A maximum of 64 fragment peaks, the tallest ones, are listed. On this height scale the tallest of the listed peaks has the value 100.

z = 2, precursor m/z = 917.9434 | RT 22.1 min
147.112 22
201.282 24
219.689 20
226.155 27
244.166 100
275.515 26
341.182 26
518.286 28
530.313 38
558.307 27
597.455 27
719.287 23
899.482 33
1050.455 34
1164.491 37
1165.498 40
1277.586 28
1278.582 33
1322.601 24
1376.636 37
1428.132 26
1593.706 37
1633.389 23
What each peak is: 147.112 y1 | 226.155 y2-H2O | 244.166 y2 | 341.182 y3-NH3 | 530.313 a5 | 558.307 b5 | 899.482 b8 | 1050.455 y9 | 1164.491 y10 | 1165.498 y10+i | 1277.586 y11 | 1278.582 y11+i | 1376.636 b12 | 1593.706 y14
Candidate: KIGC[Carbamidomethyl]VINNSC[Carbamidomethyl]TETNPK
ID confidence: confident, 99%
Mods: carbamidomethylation on C4 and carbamidomethylation on C10; Chemical formula: C74H127N23O27S2; Mass error: +0.5 ppm; Source protein: Two component regulator three Y domain protein (Fjoh_0602, A5FMD2); Observed mass: 1833.872 Da

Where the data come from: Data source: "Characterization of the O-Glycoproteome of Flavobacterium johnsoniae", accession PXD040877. Source organism: Flavobacterium johnsoniae UW101. Experimental condition: strain: UW101; extract: SDS-PAGE gel bands, trypsin digest. The protease used was trypsin. Instrument for these spectra: Orbitrap Fusion Lumos.